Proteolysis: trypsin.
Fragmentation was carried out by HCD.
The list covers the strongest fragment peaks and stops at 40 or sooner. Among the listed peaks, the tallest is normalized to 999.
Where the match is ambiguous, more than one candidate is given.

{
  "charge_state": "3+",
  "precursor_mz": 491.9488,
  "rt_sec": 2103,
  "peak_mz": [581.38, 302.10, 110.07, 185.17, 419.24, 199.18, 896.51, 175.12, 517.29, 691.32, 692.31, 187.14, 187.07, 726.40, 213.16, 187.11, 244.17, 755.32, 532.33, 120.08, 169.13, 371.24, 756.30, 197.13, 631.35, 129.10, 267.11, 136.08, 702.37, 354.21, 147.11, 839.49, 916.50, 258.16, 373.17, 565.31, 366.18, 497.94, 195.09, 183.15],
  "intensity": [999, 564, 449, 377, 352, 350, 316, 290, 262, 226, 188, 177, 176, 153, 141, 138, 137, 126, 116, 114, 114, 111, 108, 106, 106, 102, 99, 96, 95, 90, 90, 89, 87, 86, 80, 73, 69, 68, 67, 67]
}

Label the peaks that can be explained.
m/z 175.12: y1 +R
m/z 419.24: y3 +PF
m/z 532.33: y4 +L
m/z 726.40: y6 +GH
m/z 839.49: y7 +L
m/z 896.51: y8 +G
m/z 517.29: y9^2 +H
m/z 631.35: y11^2 +VE
m/z 213.16: b2 +LV
m/z 258.16: y4-NH3^2
m/z 185.17: a2
m/z 366.18: int VEH
m/z 110.07: imm H
m/z 120.08: imm F

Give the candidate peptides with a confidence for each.
LVVEHGLGHLPFR [0.99]

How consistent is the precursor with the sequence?
m/z (calc) = 491.9490; error = -0.4 ppm.

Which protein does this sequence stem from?
Uridine kinase (LOC123086638, A0A3B6HUX5), residues 299 to 311; it is shared, with other genes numbering 2.

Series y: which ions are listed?
y1, y3, y4, y6, y7, y8, y9 and y11.